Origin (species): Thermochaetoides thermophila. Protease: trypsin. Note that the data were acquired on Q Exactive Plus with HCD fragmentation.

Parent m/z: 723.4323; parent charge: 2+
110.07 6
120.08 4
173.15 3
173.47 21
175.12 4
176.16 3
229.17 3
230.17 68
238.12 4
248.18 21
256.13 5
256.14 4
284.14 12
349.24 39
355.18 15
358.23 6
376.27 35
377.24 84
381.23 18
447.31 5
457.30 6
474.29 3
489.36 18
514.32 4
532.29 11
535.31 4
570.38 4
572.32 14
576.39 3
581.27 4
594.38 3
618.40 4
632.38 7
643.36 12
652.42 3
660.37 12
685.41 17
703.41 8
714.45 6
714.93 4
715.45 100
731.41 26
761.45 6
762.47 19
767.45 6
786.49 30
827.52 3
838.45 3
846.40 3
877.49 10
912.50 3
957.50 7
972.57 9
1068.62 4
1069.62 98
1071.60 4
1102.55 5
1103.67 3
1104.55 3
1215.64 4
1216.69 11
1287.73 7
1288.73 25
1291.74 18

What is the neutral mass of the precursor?
Neutral mass: 1444.850 Da; formula: (m/z − 1.00728) × 2.

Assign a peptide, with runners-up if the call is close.
[TMT6plex]-FPWAPEIK[TMT6plex]
Match confidence: confident
Also possible: none close

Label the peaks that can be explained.
ion	m/z
y(1)	376.27
y(2)	489.36
y(3)	618.40
y(4)	715.45
y(4)++	358.23
y(5)	786.49
y(6)	972.57
y(7)	1069.62
y(7)++	535.31
b(1)	377.24
b(2)	474.29
b(3)	660.37
b(4)	731.41
b(6)	957.50
a(1)	349.24
a(3)	632.38
a(4)	703.41
internal PW-CO	256.14
internal PW	284.14
internal PWA	355.18
internal PWAPE	581.27
immonium F	120.08
whole tag	230.17

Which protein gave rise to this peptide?
Homoserine kinase (CTHT_0062710, G0SE72, Chaetomium thermophilum), residues 208 to 215.